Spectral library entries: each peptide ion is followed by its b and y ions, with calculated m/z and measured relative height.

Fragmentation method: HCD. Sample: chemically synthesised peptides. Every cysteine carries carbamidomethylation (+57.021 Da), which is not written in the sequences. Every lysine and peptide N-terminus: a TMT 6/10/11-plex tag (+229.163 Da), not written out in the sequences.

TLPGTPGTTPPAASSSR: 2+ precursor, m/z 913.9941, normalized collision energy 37
[175.119, 9](y(1))  [262.151, 3](y(2))
[331.218, 100](b(1))  [349.183, 3](y(3))
[386.701, 3](y(8)²⁺)  [436.215, 5](y(4))
[444.302, 76](b(2))  [507.252, 4](y(5))
[541.355, 2](b(3))  [564.786, 3](y(12)²⁺)
[578.289, 2](y(6))  [598.376, 12](b(4))
[615.310, 5](y(13)²⁺)  [675.342, 7](y(7))
[692.347, 2](y(15)²⁺)  [699.424, 24](b(5))
[748.889, 1](y(16)²⁺)  [772.395, 41](y(8))
[853.498, 2](b(7))  [873.442, 7](y(9))
[954.546, 5](b(8))  [974.490, 4](y(10))
[1031.512, 5](y(11))  [1055.593, 8](b(9))
[1128.564, 45](y(12))  [1229.612, 3](y(13))
[1286.634, 8](y(14))  [1383.686, 62](y(15))
[1496.770, 7](y(16))  [1652.869, 2](b(16))

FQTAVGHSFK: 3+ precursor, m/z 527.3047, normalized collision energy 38
[374.221, 15](y(4)²⁺)  [376.276, 38](y(1))
[377.239, 7](b(1))  [402.732, 8](y(5)²⁺)
[452.266, 2](y(6)²⁺)  [485.769, 7](b(7)²⁺)
[487.785, 1](y(7)²⁺)  [505.297, 16](b(2))
[523.344, 48](y(2))  [529.285, 7](b(8)²⁺)
[606.345, 33](b(3))  [610.376, 100](y(3))
[677.382, 61](b(4))  [747.435, 8](y(4))
[776.450, 28](b(5))  [804.457, 17](y(5))
[833.472, 56](b(6))  [903.525, 3](y(6))
[970.531, 1](b(7))  [1075.610, 1](y(8))

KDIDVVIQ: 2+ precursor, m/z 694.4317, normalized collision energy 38
[147.076, 17](y(1))  [260.160, 8](y(2))
[465.787, 100](b(4)²⁺)  [515.321, 46](b(5)²⁺)
[564.855, 32](b(6)²⁺)  [587.428, 1](b(1))
[621.397, 4](b(7)²⁺)  [702.455, 2](b(2))
[930.566, 8](b(4))  [1029.635, 5](b(5))
[1128.703, 3](b(6))

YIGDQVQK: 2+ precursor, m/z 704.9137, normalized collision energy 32
[376.276, 88](y(1))  [393.234, 75](b(1))
[504.334, 62](y(2))  [506.318, 38](b(2))
[678.366, 100](b(4))  [731.461, 62](y(4))
[806.425, 25](b(5))  [903.510, 50](y(6))
[905.493, 25](b(6))  [1016.594, 38](y(7))
[1033.552, 25](b(7))

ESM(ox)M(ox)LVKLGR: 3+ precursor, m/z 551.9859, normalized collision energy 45
[175.119, 100](y(1))  [232.140, 21](y(2))
[345.224, 22](y(3))  [351.745, 12](y(4)²⁺)
[359.213, 71](b(1))  [401.279, 14](y(5)²⁺)
[446.245, 54](b(2))  [457.821, 27](y(6)²⁺)
[531.339, 3](y(7)²⁺)  [593.280, 24](b(3))
[702.482, 19](y(4))  [801.551, 14](y(5))
[914.635, 9](y(6))

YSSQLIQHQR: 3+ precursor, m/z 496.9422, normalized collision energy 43
[175.119, 58](y(1))  [220.622, 10](y(3)²⁺)
[303.178, 31](y(2))  [393.234, 38](b(1))
[440.236, 47](y(3))  [480.266, 48](b(2))
[567.298, 72](b(3))  [568.295, 81](y(4))
[681.379, 32](y(5))  [695.356, 100](b(4))
[794.463, 11](y(6))  [808.440, 21](b(5))
[922.522, 2](y(7))

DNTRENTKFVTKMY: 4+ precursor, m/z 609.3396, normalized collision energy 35
[182.081, 44](y(1))  [313.122, 19](y(2))
[345.197, 100](b(1))  [358.698, 44](b(4)²⁺)
[423.219, 19](b(5)²⁺)  [459.240, 25](b(2))
[473.265, 6](b(8)³⁺)  [480.241, 12](b(6)²⁺)
[522.288, 12](b(9)³⁺)  [530.765, 6](b(7)²⁺)
[555.310, 38](b(10)³⁺)  [560.288, 19](b(3))
[588.993, 19](b(11)³⁺)  [659.373, 25](y(12)³⁺)
[670.380, 38](y(3))  [687.915, 38](y(7)²⁺)
[697.387, 94](y(13)³⁺)  [738.438, 25](y(8)²⁺)
[771.427, 75](y(4))  [795.460, 19](y(9)²⁺)
[859.981, 19](y(10)²⁺)  [870.496, 25](y(5))
[1017.564, 25](y(6))

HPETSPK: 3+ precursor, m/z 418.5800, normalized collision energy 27
[237.168, 53](y(2)²⁺)  [280.684, 11](y(3)²⁺)
[297.166, 48](b(3)²⁺)  [347.690, 25](b(4)²⁺)
[367.229, 73](b(1))  [376.276, 23](y(1))
[391.206, 14](b(5)²⁺)  [444.255, 18](y(6)²⁺)
[473.328, 100](y(2))  [560.361, 21](y(3))
[593.324, 14](b(3))  [661.408, 31](y(4))
[694.372, 6](b(4))  [781.404, 9](b(5))

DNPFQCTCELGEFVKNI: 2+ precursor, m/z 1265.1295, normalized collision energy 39
[345.197, 90](b(1))  [459.240, 100](b(2))
[556.293, 35](b(3))  [603.403, 61](y(3))
[702.471, 23](y(4))  [703.361, 38](b(4))
[831.420, 38](b(5))  [849.540, 26](y(5))
[978.582, 7](y(6))  [991.451, 18](b(6))
[1035.604, 33](y(7))  [1092.498, 9](b(7))
[1142.561, 5](b(15)²⁺)  [1148.688, 12](y(8))
[1252.529, 9](b(8))  [1277.730, 5](y(9))
[1381.571, 18](b(9))  [1437.761, 6](y(10))
[1494.656, 8](b(10))  [1538.809, 4](y(11))
[1680.719, 7](b(12))  [1698.839, 6](y(12))

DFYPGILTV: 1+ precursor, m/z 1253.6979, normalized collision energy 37
[219.134, 3](y(2))  [345.197, 100](b(1))
[492.266, 93](b(2))  [599.376, 3](y(6))
[655.329, 56](b(3))  [752.382, 6](b(4))
[809.403, 27](b(5))  [922.487, 7](b(6))
[1035.571, 2](b(7))

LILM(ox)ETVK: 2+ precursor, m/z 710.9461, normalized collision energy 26
[343.254, 96](b(1))  [376.276, 74](y(1))
[456.338, 100](b(2))  [475.344, 24](y(2))
[569.422, 74](b(3))  [576.392, 45](y(3))
[705.434, 39](y(4))  [716.458, 24](b(4))
[845.500, 30](b(5))  [852.470, 38](y(5))
[946.548, 18](b(6))  [965.554, 66](y(6))
[1045.616, 28](b(7))  [1078.638, 50](y(7))

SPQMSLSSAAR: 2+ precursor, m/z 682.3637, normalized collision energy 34
[175.119, 38](y(1))  [246.156, 3](y(2))
[317.202, 100](b(1))  [404.225, 3](y(4))
[414.255, 1](b(2))  [491.257, 6](y(5))
[524.266, 14](y(10)²⁺)  [542.314, 9](b(3))
[604.341, 5](y(6))  [673.354, 80](b(4))
[691.373, 13](y(7))  [760.386, 13](b(5))
[822.414, 12](y(8))  [873.470, 9](b(6))
[950.472, 4](y(9))  [960.502, 6](b(7))
[1047.534, 76](b(8))  [1118.571, 6](b(9))
[1189.608, 9](b(10))

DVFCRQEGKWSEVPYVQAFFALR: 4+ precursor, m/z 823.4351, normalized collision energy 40
[175.119, 35](y(1))  [288.203, 5](y(2))
[345.197, 28](b(1))  [359.240, 11](y(3))
[444.266, 10](b(2))  [454.237, 12](b(5)²⁺)
[506.309, 14](y(4))  [582.787, 8](b(7)²⁺)
[591.334, 12](b(3))  [606.332, 3](y(10)²⁺)
[617.991, 14](b(11)³⁺)  [653.377, 25](y(5))
[661.005, 100](b(12)³⁺)  [694.028, 34](b(13)³⁺)
[724.414, 36](y(6))  [726.379, 16](b(14)³⁺)
[751.365, 5](b(4))  [780.733, 23](b(15)³⁺)
[789.927, 6](b(9)²⁺)  [813.756, 14](b(16)³⁺)
[847.459, 4](y(19)³⁺)  [852.473, 44](y(7))
[856.442, 13](b(17)³⁺)  [880.121, 5](b(18)³⁺)
[926.482, 9](b(11)²⁺)  [951.541, 32](y(8))
[991.004, 42](b(12)²⁺)  [1040.538, 14](b(13)²⁺)
[1114.604, 19](y(9))  [1170.596, 6](b(15)²⁺)
[1192.634, 6](y(18)²⁺)  [1211.657, 56](y(10))
[1310.726, 5](y(11))

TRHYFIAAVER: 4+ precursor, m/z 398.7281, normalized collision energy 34
[175.119, 27](y(1))  [202.119, 2](y(3)²⁺)
[244.163, 1](b(2)²⁺)  [304.162, 24](y(2))
[312.693, 15](b(3)²⁺)  [394.224, 46](b(4)²⁺)
[403.230, 31](y(3))  [467.758, 100](b(5)²⁺)
[474.267, 42](y(4))  [487.319, 4](b(2))
[524.300, 36](b(6)²⁺)  [545.304, 25](y(5))
[559.819, 24](b(7)²⁺)  [595.338, 5](b(8)²⁺)
[624.378, 1](b(3))  [658.388, 1](y(6))
[787.441, 2](b(4))  [934.510, 3](b(5))